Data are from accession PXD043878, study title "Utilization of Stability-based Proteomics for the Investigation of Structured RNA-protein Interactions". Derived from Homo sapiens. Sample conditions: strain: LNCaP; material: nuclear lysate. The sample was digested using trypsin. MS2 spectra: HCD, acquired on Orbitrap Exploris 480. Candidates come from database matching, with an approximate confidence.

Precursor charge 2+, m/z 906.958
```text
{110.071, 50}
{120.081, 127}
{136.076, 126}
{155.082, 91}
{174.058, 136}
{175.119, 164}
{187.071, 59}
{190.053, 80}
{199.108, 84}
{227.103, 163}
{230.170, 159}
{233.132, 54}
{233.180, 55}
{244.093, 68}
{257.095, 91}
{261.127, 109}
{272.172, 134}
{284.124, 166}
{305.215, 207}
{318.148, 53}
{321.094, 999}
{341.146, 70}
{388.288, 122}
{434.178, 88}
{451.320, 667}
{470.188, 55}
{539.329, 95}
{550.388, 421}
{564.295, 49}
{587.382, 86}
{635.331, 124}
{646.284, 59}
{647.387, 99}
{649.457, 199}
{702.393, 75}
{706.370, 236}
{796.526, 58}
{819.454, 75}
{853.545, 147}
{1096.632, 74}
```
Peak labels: 120.081 [imm(F)], 155.082 [int GP], 174.058 [b1], 187.071 [int EG], 199.108 [int PE-CO], 227.103 [int PE], 233.132 [int M(+15.99)L-CO], 244.093 [int EGG], 257.095 [b2-CH4SO], 261.127 [int M(+15.99)L], 284.124 [int GPE], 305.215 [tag ion], 318.148 [int M(+15.99)LG], 321.094 [b2], 341.146 [int GPEG], 434.178 [b3], 451.320 [y1], 470.188 [int PEGGE], 550.388 [y2], 649.457 [y3], 796.526 [y4], 853.545 [y5], 1096.632 [y8]
Proposed peptide: (+42.01)-MM(+15.99)LGPEGGEGFVVK(+304.21) (prob. 0.70); else (+42.01)-M(+15.99)MLGPEGGEGFVVK(+304.21) (prob. 0.30)
Observed mass: 1811.901 Da